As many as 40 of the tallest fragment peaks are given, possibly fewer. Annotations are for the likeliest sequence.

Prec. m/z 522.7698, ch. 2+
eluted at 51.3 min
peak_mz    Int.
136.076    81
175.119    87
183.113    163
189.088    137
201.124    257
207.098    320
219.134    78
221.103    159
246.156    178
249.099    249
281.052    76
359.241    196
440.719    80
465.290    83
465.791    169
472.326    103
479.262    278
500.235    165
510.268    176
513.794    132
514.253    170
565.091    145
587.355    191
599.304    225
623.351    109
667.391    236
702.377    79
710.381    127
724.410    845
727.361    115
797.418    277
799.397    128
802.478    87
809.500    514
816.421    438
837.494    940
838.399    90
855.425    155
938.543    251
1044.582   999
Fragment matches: {"y7": 816.421, "a2": 201.124, "y3": 359.241, "y5": 587.355, "y2": 246.156, "prec-NH3^2": 514.253, "y4": 472.326, "y1": 175.119, "y6": 702.377}
Candidate sequences:
* EVNDDILAR (prob. 99%)
PTMs: none | Formula: C43H73N13O17 | Calculated mass: 1043.5247 Da | Mass error: +0.3 ppm | Explained intensity: 18% | Backbone bonds with an ion: 7 of 8 | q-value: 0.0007 | Protein's organism: Homo sapiens | Precursor neutral mass: 1043.525 Da | Residues the ladder does not order: E1-V2

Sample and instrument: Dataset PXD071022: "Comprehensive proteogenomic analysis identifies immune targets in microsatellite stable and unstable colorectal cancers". The sample material stems from Homo sapiens. Sample conditions: material: primary tumor tissue (colon); clinical group: colorectal adenocarcinoma; extract: HLA class I peptides (W6/32 immunoprecipitation). The peptides were measured without protease digestion. The measurements were made on Orbitrap Ascend.